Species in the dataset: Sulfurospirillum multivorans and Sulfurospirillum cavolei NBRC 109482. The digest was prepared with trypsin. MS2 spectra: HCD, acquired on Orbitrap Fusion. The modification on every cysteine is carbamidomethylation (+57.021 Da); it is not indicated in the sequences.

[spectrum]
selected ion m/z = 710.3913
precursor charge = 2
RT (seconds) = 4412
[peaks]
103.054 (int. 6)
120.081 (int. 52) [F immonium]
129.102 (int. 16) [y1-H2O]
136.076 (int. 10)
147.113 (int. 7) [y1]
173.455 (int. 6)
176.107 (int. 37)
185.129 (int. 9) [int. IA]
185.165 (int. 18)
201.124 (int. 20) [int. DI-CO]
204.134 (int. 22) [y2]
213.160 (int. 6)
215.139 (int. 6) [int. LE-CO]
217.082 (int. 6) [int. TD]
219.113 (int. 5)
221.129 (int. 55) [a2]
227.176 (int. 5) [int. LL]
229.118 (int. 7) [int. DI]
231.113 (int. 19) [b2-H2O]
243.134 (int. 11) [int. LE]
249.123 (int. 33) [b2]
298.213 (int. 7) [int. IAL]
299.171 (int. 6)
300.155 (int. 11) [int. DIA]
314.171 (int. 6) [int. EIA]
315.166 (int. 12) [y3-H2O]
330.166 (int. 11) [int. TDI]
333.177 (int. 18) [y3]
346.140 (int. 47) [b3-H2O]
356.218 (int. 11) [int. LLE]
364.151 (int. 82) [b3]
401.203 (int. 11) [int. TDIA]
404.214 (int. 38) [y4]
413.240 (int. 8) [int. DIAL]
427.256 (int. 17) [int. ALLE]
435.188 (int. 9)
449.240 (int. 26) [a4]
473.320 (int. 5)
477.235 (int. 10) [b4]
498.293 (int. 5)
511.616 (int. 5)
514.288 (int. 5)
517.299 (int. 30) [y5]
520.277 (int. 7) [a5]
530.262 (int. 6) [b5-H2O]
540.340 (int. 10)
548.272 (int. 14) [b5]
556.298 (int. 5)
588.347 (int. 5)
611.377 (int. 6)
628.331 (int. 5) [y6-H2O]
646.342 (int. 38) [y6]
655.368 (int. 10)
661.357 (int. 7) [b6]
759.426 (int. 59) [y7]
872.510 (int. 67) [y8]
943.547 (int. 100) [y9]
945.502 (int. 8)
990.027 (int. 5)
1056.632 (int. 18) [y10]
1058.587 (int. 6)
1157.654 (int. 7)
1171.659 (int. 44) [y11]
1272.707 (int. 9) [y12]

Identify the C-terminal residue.
Lysine (K)

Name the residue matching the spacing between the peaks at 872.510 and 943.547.
A gap of 71.037 fits alanine (A), residue mass 71.037.

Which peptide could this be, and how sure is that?
FTDIALLEIAEGK [confident]

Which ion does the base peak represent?
Ion: y9. m/z: 943.547. Corresponds to the last 9 residues (ALLEIAEGK), charge 1+.

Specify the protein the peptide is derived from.
DNA-directed RNA polymerase subunit omega (rpoZ, A0AA86AMB5, Sulfurospirillum multivorans), residues 50 to 62.

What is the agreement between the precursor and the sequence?
The computed m/z is 710.3901; the error is therefore +1.7 ppm.

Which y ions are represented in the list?
y1, y2, y3, y4, y5, y6, y7, y8, y9, y10, y11 and y12.